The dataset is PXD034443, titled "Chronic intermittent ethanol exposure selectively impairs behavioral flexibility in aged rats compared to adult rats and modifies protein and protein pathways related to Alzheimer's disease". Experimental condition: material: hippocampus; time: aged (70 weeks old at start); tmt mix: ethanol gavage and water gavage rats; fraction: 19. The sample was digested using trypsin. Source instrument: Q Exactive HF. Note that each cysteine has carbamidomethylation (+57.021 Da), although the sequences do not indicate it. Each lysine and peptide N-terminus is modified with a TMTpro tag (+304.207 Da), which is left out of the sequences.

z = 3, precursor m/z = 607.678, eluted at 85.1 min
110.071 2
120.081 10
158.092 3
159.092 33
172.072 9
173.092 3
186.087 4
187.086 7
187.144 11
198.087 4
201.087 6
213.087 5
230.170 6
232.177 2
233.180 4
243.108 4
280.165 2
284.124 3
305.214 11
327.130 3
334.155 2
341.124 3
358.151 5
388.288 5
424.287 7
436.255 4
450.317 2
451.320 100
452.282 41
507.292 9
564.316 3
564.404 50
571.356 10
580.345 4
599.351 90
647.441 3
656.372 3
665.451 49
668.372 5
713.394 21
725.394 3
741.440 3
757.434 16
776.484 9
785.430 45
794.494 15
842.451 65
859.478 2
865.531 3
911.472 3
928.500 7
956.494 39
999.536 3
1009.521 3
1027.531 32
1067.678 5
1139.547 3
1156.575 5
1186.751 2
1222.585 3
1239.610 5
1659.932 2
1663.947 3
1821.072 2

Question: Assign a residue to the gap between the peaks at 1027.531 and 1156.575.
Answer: The separation is 129.044, consistent with glutamate (E) at residue mass 129.043.

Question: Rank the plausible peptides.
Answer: FFWGNAETLK
Confidence: near certain, 99%

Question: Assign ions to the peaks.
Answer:
120.08: F immonium
158.09: internal-NA-CO
159.09: W immonium
172.07: internal-GN
173.09: internal-AE-CO
186.09: internal-NA
201.09: internal-AE
243.11: internal-GNA
305.21: whole tag
334.16: internal-FW
358.15: internal-WGN
424.29: a1
451.32: y1
452.28: b1
564.40: y2
571.36: a2
599.35: b2
647.44: y3-H2O
665.45: y3
757.43: a3
776.48: y4-H2O
785.43: b3
794.49: y4
842.45: b4
865.53: y5
928.50: a5
956.49: b5
999.54: a6
1009.52: b6-H2O
1027.53: b6
1139.55: b7-NH3
1156.58: b7
1239.61: b8-H2O

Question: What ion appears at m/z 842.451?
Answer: m/z 842.451 is due to b4, that is, the first 4 residues (FFWG), charge 1+.

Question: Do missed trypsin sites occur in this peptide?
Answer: Zero missed sites.